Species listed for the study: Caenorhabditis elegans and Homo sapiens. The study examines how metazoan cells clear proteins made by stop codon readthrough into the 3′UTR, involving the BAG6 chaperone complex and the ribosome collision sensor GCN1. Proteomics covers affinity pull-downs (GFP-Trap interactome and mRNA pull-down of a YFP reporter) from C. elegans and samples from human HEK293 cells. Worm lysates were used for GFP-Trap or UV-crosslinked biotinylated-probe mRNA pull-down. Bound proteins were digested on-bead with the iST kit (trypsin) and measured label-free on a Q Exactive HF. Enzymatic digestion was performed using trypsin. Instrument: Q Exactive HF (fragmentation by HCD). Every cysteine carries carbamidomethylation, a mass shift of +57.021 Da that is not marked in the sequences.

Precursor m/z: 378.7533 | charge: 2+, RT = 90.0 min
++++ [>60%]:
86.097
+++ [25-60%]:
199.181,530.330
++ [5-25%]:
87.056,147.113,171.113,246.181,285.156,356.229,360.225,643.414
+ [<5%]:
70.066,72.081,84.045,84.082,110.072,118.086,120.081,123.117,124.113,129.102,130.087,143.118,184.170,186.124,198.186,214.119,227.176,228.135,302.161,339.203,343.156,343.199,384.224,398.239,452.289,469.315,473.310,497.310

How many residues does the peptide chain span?
The peptide is 7 residues long.

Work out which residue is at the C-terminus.
K, lysine.

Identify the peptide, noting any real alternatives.
LLGLNVK, near certain, 99%

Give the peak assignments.
86.097 → imm L/I
199.181 → a2
530.330 → y5
285.156 → internal GLN
643.414 → y6
246.181 → y2
360.225 → y3
147.113 → y1
171.113 → internal LG
87.056 → imm N
227.176 → b2
384.224 → internal GLNV
186.124 → internal NV-CO
129.102 → y1-H2O
343.199 → y3-NH3
84.082 → imm K-NH3
143.118 → internal LG-CO
398.239 → internal LGLN
130.087 → y1-NH3
214.119 → internal NV
72.081 → imm V
473.310 → y4
228.135 → internal LN

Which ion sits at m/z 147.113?
You are looking at y1 at m/z 147.113, which corresponds to the last residue (K), charge 1+.

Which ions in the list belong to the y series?
y1, y2, y3, y4, y5 and y6.